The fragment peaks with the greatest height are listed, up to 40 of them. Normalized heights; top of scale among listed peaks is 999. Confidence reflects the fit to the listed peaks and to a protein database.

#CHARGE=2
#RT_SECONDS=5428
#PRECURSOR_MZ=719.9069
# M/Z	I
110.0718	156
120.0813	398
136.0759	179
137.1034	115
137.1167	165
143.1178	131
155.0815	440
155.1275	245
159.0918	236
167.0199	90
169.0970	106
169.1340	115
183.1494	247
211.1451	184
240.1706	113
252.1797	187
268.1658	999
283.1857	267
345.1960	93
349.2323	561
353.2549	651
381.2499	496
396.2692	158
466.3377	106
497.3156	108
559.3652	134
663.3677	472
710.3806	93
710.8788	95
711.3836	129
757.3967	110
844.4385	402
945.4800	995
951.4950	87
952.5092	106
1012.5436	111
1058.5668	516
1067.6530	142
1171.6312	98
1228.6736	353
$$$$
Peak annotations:
155.1275  y1 +K(+8.01)
283.1857  y3 +GA
396.2692  y4 +I
497.3156  y5 +T
757.3967  y7 +ME
844.4385  y8 +S
945.4800  y9 +T
1058.5668  y10 +I
1228.6736  y12 +GL
663.3677  y13(2+) +P
211.1451  b2 +LP
268.1658  b3 +G
381.2499  b4 +L
137.1167  y1-H2O
183.1494  a2
240.1706  a3
353.2549  a4
711.3836  p-NH3(2+)
155.0815  int PG
Likeliest peptide: LPGLITSMETIGAK(+8.01) (99%)
Mods: a heavy SILAC label on K14 | Calculated mass: 1437.7993 Da | Precursor error: -0.0 ppm | Explained intensity: 68% | Measured neutral mass: 1437.799 Da | Order not shown by the fragments: M8-E9, G12-A13

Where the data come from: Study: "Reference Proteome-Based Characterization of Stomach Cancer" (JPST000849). The material is from Homo sapiens. Sample conditions: strain: SNU-1; material: cells; health: stomach cancer; fraction: fraction 7. Cleaved with trypsin. Instrument: Q Exactive; fragmentation: HCD.